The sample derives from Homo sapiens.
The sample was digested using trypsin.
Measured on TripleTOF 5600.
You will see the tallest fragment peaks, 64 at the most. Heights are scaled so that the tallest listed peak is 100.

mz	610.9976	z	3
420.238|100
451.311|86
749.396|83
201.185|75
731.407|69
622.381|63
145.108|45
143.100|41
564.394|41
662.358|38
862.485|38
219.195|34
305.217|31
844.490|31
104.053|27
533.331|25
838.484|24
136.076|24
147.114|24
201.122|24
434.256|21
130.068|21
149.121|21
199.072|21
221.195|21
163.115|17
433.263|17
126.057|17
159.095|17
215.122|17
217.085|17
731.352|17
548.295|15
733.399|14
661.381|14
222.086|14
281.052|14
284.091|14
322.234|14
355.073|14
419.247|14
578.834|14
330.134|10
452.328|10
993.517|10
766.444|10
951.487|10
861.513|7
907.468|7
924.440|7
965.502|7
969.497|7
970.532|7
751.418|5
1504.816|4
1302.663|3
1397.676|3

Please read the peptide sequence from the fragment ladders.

The neutral mass calculated from the precursor m/z 610.9976 and charge 3+ is 1829.971 Da.

Reading from the C-terminal end, the y series starts at water plus a proton (19.018):
y1 451.311: +432.293 = K(+304.21)
y3 622.381: +171.070 = possibly G + N
y4 751.418: +129.037 = E
y6 969.497: +218.079 = possibly A + M(+15.99), or M + S
From the last y ion up to MH+: 861.48 = an unresolved gap

b series | from N-terminus | start H+ (1.007):
b1 420.238: +419.231 = D with the terminal +304.21
b2 533.331: +113.093 = L/I
b3 662.358: +129.027 = E
b4 749.396: +87.038 = S
b5 862.485: +113.089 = L/I
b6 993.517: +131.032 = M

Given the precursor mass, the b ion at 993.517 and the y ion at 751.418 break bonds that are 87.05 apart: S

These steps get as far as [iTRAQ8plex]-DLESLMSE[gap 171.070]K[iTRAQ8plex], leaving the gaps open. Each L may be isoleucine.

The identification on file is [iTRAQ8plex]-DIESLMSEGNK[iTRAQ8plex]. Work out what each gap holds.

Gap 171.070 -> GN (171.064)
Calculated mass 1829.965 Da; observed 1829.971 Da.

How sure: 99%
Peak annotations: imm. M 104.053, b1 420.238, y1 451.311, b2 533.331, y3 622.381, b3 662.358, b4 749.396, y4 751.418, b5 862.485, y6-H2O 951.487, y6 969.497, b6 993.517